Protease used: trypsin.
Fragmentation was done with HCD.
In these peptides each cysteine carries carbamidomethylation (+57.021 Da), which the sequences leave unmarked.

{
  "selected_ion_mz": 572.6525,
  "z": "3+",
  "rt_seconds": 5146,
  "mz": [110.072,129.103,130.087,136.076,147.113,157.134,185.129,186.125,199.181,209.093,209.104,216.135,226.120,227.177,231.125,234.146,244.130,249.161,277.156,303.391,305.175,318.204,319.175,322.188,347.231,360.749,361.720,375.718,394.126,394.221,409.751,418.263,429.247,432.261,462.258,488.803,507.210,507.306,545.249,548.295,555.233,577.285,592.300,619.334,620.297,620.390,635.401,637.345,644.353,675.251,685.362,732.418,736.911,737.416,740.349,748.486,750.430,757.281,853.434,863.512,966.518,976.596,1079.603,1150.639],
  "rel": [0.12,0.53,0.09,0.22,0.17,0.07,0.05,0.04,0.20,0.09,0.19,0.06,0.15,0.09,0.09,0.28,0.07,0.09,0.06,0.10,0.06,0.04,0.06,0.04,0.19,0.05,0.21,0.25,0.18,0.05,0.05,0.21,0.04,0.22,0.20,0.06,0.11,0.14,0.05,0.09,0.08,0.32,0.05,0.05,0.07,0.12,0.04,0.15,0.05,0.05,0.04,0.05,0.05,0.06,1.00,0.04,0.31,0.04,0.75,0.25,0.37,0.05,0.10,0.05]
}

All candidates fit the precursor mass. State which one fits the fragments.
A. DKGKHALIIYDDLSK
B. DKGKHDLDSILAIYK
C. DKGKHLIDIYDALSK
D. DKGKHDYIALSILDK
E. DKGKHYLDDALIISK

DKGKHALIIYDDLSK, choice A.

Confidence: secure, 99%
Identified fragments:
mz,ion
110.07,imm H
129.10,y1-H2O
130.09,y1-NH3
136.08,imm Y
147.11,y1
157.13,internal AL-CO
185.13,internal AL
186.13,internal KG
199.18,internal LI-CO
209.10,internal HA
216.14,a2
226.12,b2-H2O
227.18,internal LI
234.15,y2
244.13,b2
249.16,internal IY-CO
277.16,internal IY
319.18,b6++
322.19,internal HAL
347.23,y3
375.72,b7++
394.13,internal YDD
394.22,internal GKHA
429.25,b4
432.26,b8++
462.26,y4
488.80,b9++
507.21,internal IYDD
548.30,b5-H2O
577.29,y5
619.33,b6-H2O
637.35,b6
644.35,y11++
685.36,b12++
732.42,b7-H2O
736.91,y13++
737.42,y13++ M+1
740.35,y6
750.43,b7
853.43,y7
863.51,b8
966.52,y8
976.60,b9
1079.60,y9
1150.64,y10